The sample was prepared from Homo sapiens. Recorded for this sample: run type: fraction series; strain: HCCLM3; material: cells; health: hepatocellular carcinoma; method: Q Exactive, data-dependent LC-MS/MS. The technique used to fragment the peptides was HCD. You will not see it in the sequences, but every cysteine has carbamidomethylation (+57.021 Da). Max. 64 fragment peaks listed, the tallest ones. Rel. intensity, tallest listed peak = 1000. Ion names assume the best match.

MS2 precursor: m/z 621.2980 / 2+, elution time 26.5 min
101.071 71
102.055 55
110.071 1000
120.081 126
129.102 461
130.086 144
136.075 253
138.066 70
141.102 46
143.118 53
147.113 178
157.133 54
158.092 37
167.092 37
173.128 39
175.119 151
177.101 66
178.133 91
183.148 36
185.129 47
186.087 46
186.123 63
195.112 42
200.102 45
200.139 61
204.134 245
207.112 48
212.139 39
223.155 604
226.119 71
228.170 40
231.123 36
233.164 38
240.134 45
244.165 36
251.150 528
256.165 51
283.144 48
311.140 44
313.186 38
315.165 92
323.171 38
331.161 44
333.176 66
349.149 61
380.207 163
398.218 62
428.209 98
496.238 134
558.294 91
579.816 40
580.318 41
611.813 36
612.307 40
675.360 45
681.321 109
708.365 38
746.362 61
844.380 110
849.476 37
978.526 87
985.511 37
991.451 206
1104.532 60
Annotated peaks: 147.113 = y1, 204.134 = y2, 333.176 = y3, 496.238 = y4, 681.321 = y6, 844.380 = y7, 991.451 = y8, 1104.532 = y9, 251.150 = b2, 398.218 = b3, 746.362 = b6, 129.102 = y1-H2O, 130.086 = y1-NH3, 186.123 = y2-H2O, 315.165 = y3-H2O, 380.207 = b3-H2O, 223.155 = a2, 158.092 = internal-GQ-CO, 186.087 = internal-GQ, 283.144 = internal-FY-CO, 311.140 = internal-FY, 349.149 = internal-YGQ, 101.071 = immonium Q, 102.055 = immonium E, 110.071 = immonium H, 120.081 = immonium F, 136.075 = immonium Y
Proposed sequence: HLFYGQYEGK
Chance of being right: 0.99
Competing matches: nothing close
Theoretical neutral mass: 1240.5877 Da | Explained intensity: 72% | Bonds covered: 8 of 9 | Organism: Homo sapiens